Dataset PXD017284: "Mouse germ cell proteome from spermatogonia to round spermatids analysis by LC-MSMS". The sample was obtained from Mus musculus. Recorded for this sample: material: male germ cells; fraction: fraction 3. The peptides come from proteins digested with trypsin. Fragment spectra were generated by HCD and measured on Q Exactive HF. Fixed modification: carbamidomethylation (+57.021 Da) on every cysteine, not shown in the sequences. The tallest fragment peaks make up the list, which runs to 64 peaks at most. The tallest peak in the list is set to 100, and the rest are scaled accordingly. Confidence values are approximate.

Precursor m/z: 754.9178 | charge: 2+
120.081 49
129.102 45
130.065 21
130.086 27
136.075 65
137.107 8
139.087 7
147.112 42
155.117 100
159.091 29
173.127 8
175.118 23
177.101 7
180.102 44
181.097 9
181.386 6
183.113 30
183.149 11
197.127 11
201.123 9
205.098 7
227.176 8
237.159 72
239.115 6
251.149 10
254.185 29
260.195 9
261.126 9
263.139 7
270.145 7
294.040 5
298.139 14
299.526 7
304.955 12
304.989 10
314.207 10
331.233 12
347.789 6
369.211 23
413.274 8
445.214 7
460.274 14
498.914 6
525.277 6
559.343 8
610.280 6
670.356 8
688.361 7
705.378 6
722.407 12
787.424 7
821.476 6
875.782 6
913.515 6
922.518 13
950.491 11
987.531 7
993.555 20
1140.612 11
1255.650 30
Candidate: [Delta:H(2)C(2)]-VKDFATVYVEAIK - 85%
Modified residues: an acetaldehyde adduct on the N-terminus; Monoisotopic mass: 1507.8286 Da; Precursor error: -5.0 ppm; Backbone bonds with an ion: 11 of 12; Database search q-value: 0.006; Neutral mass: 1507.821 Da
Assigned peaks:
120.081 49 imm. F
129.102 45 y1-H2O
130.065 21 none
130.086 27 y1-NH3
136.075 65 imm. Y
137.107 8 none
139.087 7 none
147.112 42 y1
155.117 100 none
159.091 29 none
173.127 8 int TV-CO
175.118 23 none
177.101 7 none
180.102 44 none
181.097 9 none
181.386 6 none
183.113 30 int TV-H2O
183.149 11 none
197.127 11 none
201.123 9 int TV
205.098 7 none
227.176 8 none
237.159 72 b2-NH3
239.115 6 none
251.149 10 none
254.185 29 b2
260.195 9 y2
261.126 9 none
263.139 7 int VY
270.145 7 none
294.040 5 none
298.139 14 none
299.526 7 none
304.955 12 none
304.989 10 none
314.207 10 y3-NH3
331.233 12 y3
347.789 6 none
369.211 23 b3
413.274 8 none
445.214 7 none
460.274 14 y4
498.914 6 none
525.277 6 none
559.343 8 y5
610.280 6 none
670.356 8 b6-H2O
688.361 7 b6
705.378 6 y6-NH3
722.407 12 y6
787.424 7 b7
821.476 6 y7
875.782 6 none
913.515 6 none
922.518 13 y8
950.491 11 b8
987.531 7 none
993.555 20 y9
1140.612 11 none
1255.650 30 y11